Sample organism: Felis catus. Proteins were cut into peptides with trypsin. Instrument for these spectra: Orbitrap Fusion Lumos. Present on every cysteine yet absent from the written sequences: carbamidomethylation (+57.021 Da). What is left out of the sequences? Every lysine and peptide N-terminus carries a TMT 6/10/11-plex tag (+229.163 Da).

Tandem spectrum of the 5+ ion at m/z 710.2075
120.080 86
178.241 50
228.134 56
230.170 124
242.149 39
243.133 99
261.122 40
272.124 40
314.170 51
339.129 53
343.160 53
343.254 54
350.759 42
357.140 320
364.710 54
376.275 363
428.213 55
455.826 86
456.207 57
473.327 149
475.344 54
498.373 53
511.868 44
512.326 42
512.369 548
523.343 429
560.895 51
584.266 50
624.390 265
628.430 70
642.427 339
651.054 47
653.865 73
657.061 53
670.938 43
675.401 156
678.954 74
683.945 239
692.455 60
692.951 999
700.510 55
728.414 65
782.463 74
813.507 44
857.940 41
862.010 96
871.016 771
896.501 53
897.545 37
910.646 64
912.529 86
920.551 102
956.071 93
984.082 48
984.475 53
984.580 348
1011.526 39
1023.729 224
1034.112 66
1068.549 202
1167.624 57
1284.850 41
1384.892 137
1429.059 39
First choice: IKPLLPYTPGSDVAGVIEAVGDNASTFK
Posterior probability: 0.99
Calculated monoisotopic mass: 3545.9954 Da
Mass error: +1.6 ppm
Matched intensity: 81%
Backbone bonds with an ion: 21 of 27
From protein: Enoyl reductase (ER) domain-containing protein (CRYZ, A0ABI7XTE9)
Measured neutral mass: 3546.001 Da
Order taken from the database: P3-L4, P9-S11, I17-A19, A24-S25
Labelled peaks: F immonium (120.08), internal-VAG (228.13), intact tag (230.17), internal-IE (243.13), internal-PY (261.12), internal-VGD (272.12), internal-IEA (314.17), internal-TPGS (343.16), b1 (343.25), b2(2+) (350.76), internal-PGSD (357.14), y1 (376.28), b4(2+) (455.83), internal-PGSDV (456.21), b5(2+) (512.37), y2 (523.34), b6(2+) (560.90), y3 (624.39), b7(2+) (642.43), b8-H2O(2+) (683.95), b8(2+) (692.95), b2 (700.51), y5 (782.46), b11(2+) (813.51), b12-H2O(2+) (862.01), b12(2+) (871.02), y6 (896.50), b4 (910.65), b13(2+) (920.55), b14(2+) (956.07), b15(2+) (984.58), y7 (1011.53), b5 (1023.73), b16(2+) (1034.11), y8 (1068.55), y9 (1167.62), b8 (1384.89)